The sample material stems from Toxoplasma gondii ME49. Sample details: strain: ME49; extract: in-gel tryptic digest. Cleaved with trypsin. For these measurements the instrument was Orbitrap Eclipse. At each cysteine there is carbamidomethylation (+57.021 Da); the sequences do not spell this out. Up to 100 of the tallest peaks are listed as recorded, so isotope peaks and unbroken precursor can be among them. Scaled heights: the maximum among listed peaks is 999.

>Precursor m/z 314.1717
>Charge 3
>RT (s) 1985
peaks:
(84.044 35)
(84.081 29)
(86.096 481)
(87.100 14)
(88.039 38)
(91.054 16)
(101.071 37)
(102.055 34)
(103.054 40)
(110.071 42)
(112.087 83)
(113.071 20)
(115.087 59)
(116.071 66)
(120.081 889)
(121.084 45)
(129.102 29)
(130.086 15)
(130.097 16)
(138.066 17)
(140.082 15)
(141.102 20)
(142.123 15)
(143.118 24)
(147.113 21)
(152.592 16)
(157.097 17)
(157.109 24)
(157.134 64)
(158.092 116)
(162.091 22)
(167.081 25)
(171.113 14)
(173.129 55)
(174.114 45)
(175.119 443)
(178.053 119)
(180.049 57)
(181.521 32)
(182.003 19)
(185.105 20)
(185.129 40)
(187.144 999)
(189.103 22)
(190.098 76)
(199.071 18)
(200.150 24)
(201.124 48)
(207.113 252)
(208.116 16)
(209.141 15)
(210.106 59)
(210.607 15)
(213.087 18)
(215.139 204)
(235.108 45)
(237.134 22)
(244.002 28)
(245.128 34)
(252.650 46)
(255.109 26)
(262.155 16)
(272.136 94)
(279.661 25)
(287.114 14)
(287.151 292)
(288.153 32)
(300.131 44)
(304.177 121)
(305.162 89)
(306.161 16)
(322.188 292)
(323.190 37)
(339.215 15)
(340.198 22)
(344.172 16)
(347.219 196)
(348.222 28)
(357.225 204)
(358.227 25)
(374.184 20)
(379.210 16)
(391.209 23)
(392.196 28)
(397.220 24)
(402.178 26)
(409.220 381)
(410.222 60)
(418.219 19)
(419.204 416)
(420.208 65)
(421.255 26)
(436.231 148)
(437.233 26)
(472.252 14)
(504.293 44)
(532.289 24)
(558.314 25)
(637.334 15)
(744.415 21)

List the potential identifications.
FRDISFR [very strong, 99%]

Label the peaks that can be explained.
175.119 is y1, 322.188 is y2, 409.220 is y3, 637.334 is y5, 397.220 is y6^2+, 304.177 is b2, 152.592 is b2^2+, 419.204 is b3, 210.106 is b3^2+, 532.289 is b4, 157.109 is y1-18, 158.092 is y1-17, 305.162 is y2-17, 392.196 is y3-17, 504.293 is y4-18, 252.650 is y4-18^2+, 287.151 is b2-17, 402.178 is b3-17, 391.209 is a3, 173.129 is internal-IS-28, 201.124 is internal-IS, 207.113 is internal-SF-28, 235.108 is internal-SF, 272.136 is internal-RD, 472.252 is internal-RDIS, 86.096 is immonium L/I, 88.039 is immonium D, 112.087 is immonium R-17, 120.081 is immonium F, 87.100 is immonium L/I isotope, 121.084 is immonium F isotope, 208.116 is internal-SF-28 isotope, 210.607 is b3^2+ isotope, 288.153 is b2-17 isotope, 323.190 is y2 isotope, 410.222 is y3 isotope, 420.208 is b3 isotope

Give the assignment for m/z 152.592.
Assignment for m/z 152.592: b2^2+, i.e. the first 2 residues (FR), charge 2+.

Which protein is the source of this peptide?
Uncharacterized protein (TGME49_232130, A0A125YLA3), residues 404 to 410.